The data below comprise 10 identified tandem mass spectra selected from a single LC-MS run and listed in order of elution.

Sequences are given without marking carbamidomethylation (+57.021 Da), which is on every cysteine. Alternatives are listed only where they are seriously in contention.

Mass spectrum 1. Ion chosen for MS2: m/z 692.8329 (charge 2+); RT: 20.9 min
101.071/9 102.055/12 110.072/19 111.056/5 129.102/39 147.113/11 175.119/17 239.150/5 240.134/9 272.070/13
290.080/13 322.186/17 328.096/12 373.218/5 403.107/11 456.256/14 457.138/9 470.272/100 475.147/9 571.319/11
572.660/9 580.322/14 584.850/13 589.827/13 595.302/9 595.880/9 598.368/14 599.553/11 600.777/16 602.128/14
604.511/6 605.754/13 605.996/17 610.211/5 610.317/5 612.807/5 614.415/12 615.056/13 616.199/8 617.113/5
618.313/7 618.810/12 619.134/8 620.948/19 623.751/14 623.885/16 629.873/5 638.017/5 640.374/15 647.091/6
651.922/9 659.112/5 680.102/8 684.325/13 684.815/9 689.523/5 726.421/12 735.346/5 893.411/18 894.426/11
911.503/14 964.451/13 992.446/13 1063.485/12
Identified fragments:
y1	175.12
y8	992.45
y9	1063.49
y10²⁺	600.78
b3	322.19
p-NH3²⁺	684.33
immonium Q	101.07
immonium E	102.06
immonium H	110.07
Top hit: LAHALDCETQAR
Estimated confidence: 90%
Modified residues: only the fixed ones
Monoisotopic mass: 1383.6565 Da
Matched intensity: 16%
Protein match: Protocadherin-16 (DCHS1, Q96JQ0)
Order not fixed by the main ion series: L1-A2, L5-A11

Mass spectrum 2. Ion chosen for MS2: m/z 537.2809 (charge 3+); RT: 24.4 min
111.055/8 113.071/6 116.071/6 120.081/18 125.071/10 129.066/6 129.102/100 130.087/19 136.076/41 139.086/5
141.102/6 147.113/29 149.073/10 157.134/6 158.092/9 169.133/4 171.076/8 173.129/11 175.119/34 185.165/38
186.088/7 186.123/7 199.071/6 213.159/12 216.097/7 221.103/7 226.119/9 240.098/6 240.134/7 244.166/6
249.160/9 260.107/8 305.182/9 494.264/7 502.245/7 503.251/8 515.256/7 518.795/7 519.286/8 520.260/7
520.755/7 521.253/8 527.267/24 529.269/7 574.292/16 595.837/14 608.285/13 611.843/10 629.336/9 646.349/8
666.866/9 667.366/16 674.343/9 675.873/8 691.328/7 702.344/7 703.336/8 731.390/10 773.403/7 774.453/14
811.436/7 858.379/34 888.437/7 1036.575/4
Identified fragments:
y1	175.12
y5	646.35
y6	774.45
y8	1036.58
y8²⁺	518.80
y10²⁺	611.84
y11²⁺	675.87
b2	260.11
y1-NH3	158.09
y11-H2O²⁺	666.87
y11-NH3²⁺	667.37
y12-NH3²⁺	731.39
immonium Y	136.08
Top hit: MQQSVYVKDDKIR
Estimated confidence: 90%
Modified residues: none
Monoisotopic mass: 1608.8294 Da
Matched intensity: 23%
Protein match: Kinectin (KTN1, Q86UP2)
Order not fixed by the main ion series: M1-Q2, S4-V5, Y6-V7, D9-I12

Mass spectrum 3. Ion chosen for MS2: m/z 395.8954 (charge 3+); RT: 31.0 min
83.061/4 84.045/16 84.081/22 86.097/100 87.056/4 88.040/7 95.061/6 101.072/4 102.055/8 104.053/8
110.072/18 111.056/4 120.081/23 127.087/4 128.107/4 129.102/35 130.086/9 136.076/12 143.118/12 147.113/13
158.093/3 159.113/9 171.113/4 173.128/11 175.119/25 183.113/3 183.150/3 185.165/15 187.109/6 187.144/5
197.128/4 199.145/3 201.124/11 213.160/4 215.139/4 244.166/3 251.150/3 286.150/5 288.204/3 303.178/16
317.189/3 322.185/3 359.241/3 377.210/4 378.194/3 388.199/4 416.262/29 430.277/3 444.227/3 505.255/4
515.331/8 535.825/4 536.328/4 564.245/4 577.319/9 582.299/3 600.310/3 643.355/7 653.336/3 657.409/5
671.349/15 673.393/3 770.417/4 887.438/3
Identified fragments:
y1	175.12
y2	303.18
y3	416.26
y4	515.33
y10²⁺	535.83
b6	600.31
b7	671.35
b8	770.42
y1-NH3	158.09
y2-NH3	286.15
b6-H2O	582.30
b7-H2O	653.34
a1	88.04
a7	643.36
immonium Q-NH3	84.05
immonium L/I	86.10
immonium Q	101.07
y10²⁺ M+1	536.33
Top hit: DGLRGTAVLQR
Estimated confidence: 99%
Modified residues: none
Monoisotopic mass: 1184.6626 Da
Matched intensity: 44%
Protein match: Plexin-B2 (PLXNB2, O15031)
Order not fixed by the main ion series: G2-T6

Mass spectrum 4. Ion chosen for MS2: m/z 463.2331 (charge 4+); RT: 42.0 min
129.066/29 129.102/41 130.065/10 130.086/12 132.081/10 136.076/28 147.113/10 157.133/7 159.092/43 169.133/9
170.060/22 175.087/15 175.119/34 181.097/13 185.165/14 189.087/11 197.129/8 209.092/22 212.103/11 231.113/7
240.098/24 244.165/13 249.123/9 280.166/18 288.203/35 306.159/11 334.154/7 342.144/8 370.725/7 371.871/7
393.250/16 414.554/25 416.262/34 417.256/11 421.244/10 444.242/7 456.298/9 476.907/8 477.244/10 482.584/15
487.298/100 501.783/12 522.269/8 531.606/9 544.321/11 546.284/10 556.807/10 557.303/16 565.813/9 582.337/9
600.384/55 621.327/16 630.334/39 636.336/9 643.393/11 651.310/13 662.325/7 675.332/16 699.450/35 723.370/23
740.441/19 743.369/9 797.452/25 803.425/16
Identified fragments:
y1	175.12
y2	288.20
y4	546.28
y5	675.33
y6	803.43
y8²⁺	501.78
y9²⁺	565.81
y10²⁺	630.33
y11²⁺	723.37
y11³⁺	482.58
y12³⁺	531.61
y9-H2O²⁺	556.81
y9-NH3²⁺	557.30
y10-H2O²⁺	621.33
b2-H2O	240.10
immonium W	159.09
Top hit: EQFWEQAKKEEELR
Estimated confidence: 99%
Modified residues: none
Monoisotopic mass: 1848.9006 Da
Matched intensity: 29%
Order not fixed by the main ion series: E1-Q2, A7-K8
Probable co-eluting peptide: WPVAGQIR, charge 2, m/z 463.76; its peaks: y3 416.26, y5 544.32, y6 643.39, y7 740.44

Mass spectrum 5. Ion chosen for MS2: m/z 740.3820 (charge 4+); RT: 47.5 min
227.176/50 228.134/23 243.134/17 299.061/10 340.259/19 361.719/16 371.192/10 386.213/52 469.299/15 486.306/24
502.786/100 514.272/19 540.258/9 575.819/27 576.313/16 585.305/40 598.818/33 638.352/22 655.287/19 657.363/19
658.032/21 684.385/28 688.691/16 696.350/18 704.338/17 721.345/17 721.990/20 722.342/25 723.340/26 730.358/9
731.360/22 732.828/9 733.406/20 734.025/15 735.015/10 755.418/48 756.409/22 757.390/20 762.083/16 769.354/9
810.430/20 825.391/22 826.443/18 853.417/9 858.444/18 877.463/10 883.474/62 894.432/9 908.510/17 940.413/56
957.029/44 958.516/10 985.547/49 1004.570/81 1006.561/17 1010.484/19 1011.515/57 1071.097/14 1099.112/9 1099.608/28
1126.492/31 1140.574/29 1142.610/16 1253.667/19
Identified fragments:
y4	486.31
y6²⁺	361.72
y9	1004.57
y9²⁺	502.79
y17²⁺	908.51
y18²⁺	957.03
y18³⁺	638.35
y19²⁺	985.55
y19³⁺	657.36
y22²⁺	1099.11
y23²⁺	1142.61
y23³⁺	762.08
int. GGL	228.13
Top hit: AGGGSGGSGSSGGLGPPGRPYGAIPGQHVTLPR
Estimated confidence: 90%
Modified residues: none
Monoisotopic mass: 2957.4856 Da
Matched intensity: 27%
Protein match: Potassium/sodium hyperpolarization-activated cyclic nucleotide-gated channel 4 (HCN4, Q9Y3Q4)
Order not fixed by the main ion series: A1-S10, G12-L14, P17-I24, P25-Q27, H28-V29, T30-R33

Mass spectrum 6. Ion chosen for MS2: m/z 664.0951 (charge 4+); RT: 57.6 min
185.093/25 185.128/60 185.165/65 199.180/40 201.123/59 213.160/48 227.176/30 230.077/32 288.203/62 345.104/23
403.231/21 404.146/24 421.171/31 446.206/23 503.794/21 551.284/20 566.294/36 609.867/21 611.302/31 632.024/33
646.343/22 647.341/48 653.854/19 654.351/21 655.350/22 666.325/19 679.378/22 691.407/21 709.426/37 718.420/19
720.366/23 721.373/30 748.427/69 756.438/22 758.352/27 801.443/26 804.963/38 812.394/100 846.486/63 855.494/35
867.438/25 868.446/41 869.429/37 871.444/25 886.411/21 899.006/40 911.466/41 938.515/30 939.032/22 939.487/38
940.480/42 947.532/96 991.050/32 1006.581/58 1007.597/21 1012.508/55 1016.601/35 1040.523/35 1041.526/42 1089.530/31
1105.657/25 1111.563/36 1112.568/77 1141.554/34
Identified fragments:
y6	756.44
y8	1006.58
y8²⁺	503.79
y9	1105.66
y10²⁺	609.87
y11²⁺	691.41
y12²⁺	748.43
y13²⁺	804.96
y14²⁺	855.49
y15²⁺	899.01
y16²⁺	947.53
y16³⁺	632.02
y17²⁺	991.05
b2	201.12
y14-H2O²⁺	846.49
y16-H2O²⁺	938.52
int. NDD	345.10
Top hit: TVNDDQSPSTLNYLVHLQERPVK
Estimated confidence: 99%
Modified residues: none
Monoisotopic mass: 2652.3507 Da
Matched intensity: 29%
Protein match: Phosphatidylinositol 4-phosphate 3-kinase C2 domain-containing subunit beta (PIK3C2B, O00750)
Order not fixed by the main ion series: T1-V2, N3-Q6, H16-L17, Q18-K23
Probable co-eluting peptide: LAETVFNFQEK, charge 2, m/z 663.34; its peaks: b2 185.13, y4 551.28, y6 812.39, y7 911.47, y8 1012.51, y9 1141.55

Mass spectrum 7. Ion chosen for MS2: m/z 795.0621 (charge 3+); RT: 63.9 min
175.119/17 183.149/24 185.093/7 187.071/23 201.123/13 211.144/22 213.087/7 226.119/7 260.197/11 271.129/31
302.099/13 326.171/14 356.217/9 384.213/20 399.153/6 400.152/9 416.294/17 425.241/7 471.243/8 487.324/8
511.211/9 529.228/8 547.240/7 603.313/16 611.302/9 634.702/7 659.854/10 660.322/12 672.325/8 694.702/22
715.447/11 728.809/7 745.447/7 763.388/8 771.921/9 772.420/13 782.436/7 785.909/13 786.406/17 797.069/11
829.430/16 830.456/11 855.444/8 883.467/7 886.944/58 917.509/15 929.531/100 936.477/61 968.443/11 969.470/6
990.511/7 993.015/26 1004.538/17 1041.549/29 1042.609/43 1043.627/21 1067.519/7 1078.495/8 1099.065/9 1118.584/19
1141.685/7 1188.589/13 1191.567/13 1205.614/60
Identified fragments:
y2	260.20
y5	487.32
y14²⁺	771.92
y15²⁺	829.43
y16²⁺	886.94
y17²⁺	936.48
y18²⁺	993.02
y19²⁺	1041.55
y19³⁺	694.70
y20²⁺	1099.07
b2	187.07
b3	302.10
b4	399.15
b6	611.30
int. DPL	326.17
int. DPLV	425.24
y14²⁺ M+1	772.42
Top hit: GEDPLVDDQNERDINSVAGVLK
Estimated confidence: 90%
Modified residues: none
Monoisotopic mass: 2382.1663 Da
Matched intensity: 32%
Order not fixed by the main ion series: G1-E2, Q9-V17, A18-V20, L21-K22
Probable co-eluting peptide: ADSSSVLPSPLSISTK, charge 2, m/z 794.92; its peaks: b6 547.24, b7 660.32, y7 745.45, y9 929.53, y10 1042.61, y11 1141.69

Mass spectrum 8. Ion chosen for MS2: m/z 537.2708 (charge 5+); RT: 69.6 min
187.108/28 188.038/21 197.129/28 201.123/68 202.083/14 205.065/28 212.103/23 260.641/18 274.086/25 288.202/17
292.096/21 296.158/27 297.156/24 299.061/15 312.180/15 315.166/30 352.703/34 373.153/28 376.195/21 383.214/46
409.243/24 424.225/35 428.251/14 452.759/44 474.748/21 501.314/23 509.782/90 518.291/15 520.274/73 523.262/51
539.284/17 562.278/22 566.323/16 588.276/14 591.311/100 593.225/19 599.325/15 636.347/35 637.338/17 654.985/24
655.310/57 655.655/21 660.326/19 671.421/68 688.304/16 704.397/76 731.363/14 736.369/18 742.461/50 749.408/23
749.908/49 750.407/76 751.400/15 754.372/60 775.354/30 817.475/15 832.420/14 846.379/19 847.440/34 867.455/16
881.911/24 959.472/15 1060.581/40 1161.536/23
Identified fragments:
y2	312.18
y3	383.21
y4	520.27
y4²⁺	260.64
y5	591.31
y5²⁺	296.16
y6	704.40
y6²⁺	352.70
y7	817.48
y7²⁺	409.24
y8²⁺	452.76
y9²⁺	509.78
y10²⁺	566.32
b2	205.07
b3	292.10
b6	593.23
b3-H2O	274.09
b4-H2O	373.15
b7-H2O	688.30
int. ADK	315.17
int. LADK	428.25
Top hit: GM(+15.99)SVSDLADKLSTDDLNSLIAHAHR
Estimated confidence: 99%
Modified residues: oxidation on M2
Monoisotopic mass: 2681.3079 Da
Matched intensity: 38%
Protein match: MICOS complex subunit MIC60 (IMMT, Q16891)
Order not fixed by the main ion series: G1-M2, V4-D6, L7-D15, H24-R25
Probable co-eluting peptide: GFQEVVTPNIFNSR, charge 3, m/z 536.61; its peaks: y3 376.20, y4 523.26, y5 636.35, y7 847.44

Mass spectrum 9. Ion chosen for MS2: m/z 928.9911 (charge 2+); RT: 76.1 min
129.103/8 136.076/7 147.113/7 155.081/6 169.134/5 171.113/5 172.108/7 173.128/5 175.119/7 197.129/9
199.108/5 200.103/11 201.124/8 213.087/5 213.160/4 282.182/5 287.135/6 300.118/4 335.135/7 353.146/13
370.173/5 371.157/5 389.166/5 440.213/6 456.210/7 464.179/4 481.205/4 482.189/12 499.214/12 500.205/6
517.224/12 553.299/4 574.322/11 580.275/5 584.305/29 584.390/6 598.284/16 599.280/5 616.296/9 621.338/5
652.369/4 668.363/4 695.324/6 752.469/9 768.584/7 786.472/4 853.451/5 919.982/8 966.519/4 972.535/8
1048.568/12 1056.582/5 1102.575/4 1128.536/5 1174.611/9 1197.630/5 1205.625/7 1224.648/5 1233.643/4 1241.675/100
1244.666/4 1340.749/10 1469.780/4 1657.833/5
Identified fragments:
y1	147.11
y5	574.32
y7	786.47
y9	972.54
y12	1241.68
y12²⁺	621.34
y13	1340.75
y14	1469.78
b2	200.10
b3	287.14
b5	517.22
b6	616.30
y1-H2O	129.10
y12-NH3	1224.65
b4-H2O	370.17
b4-NH3	371.16
b5-H2O	499.21
b5-NH3	500.21
b6-H2O	598.28
a2	172.11
p-H2O²⁺	919.98
int. VP-CO	169.13
int. PT-CO	171.11
int. VP	197.13
int. PT	199.11
int. LV	213.16
int. ASTE	389.17
int. PTAAD	456.21
Top hit: QASTEVPTAADLVNAIEK
Estimated confidence: 90%
Modified residues: none
Monoisotopic mass: 1855.9527 Da
Matched intensity: 55%
Protein match: Kalirin (KALRN, O60229)
Order not fixed by the main ion series: Q1-A2, P7-A9, A10-D11, L12-V13, N14-E17

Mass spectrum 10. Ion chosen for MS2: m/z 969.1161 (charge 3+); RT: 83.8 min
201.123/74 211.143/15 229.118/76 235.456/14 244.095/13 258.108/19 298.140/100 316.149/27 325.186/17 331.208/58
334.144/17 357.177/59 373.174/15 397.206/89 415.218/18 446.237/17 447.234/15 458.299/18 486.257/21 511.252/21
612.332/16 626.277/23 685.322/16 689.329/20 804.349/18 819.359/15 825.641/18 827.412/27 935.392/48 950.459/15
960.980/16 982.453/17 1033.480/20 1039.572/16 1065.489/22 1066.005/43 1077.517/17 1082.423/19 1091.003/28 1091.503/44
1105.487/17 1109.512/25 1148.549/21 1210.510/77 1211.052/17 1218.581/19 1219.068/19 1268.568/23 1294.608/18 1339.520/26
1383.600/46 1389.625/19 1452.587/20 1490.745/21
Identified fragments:
y3	331.21
y4	446.24
y6	689.33
y7	804.35
y8	935.39
y9	1082.42
y11	1339.52
y12	1452.59
y19²⁺	1105.49
b2	229.12
b3	316.15
b4	415.22
b5	486.26
b3-H2O	298.14
b4-H2O	397.21
a2	201.12
int. PL	211.14
int. DQ	244.10
int. EQ	258.11
int. PLN	325.19
int. PLNAD	511.25
int. PLNADD	626.28
Top hit: DISVAPLNADDQTLLEQM(+15.99)MDQDDGVR
Estimated confidence: 98%
Modified residues: oxidation on M18
Monoisotopic mass: 2904.3117 Da
Matched intensity: 49%
Protein match: Solute carrier family 53 member 1 (XPR1, Q9UBH6)
Order not fixed by the main ion series: D1-I2, P6-L7, N8-L14, E16-Q17, Q21-D22, G24-R26

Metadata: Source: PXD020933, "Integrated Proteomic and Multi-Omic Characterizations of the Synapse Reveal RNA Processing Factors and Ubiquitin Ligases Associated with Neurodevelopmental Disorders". The study's record names Homo sapiens and Mus musculus. Conditions of this sample: strain: hiPSC-derived induced neurons; material: induced neurons; time: 3 weeks; extract: postsynaptic density fraction. Digested with trypsin. Recorded with HCD fragmentation (instrument: Q Exactive).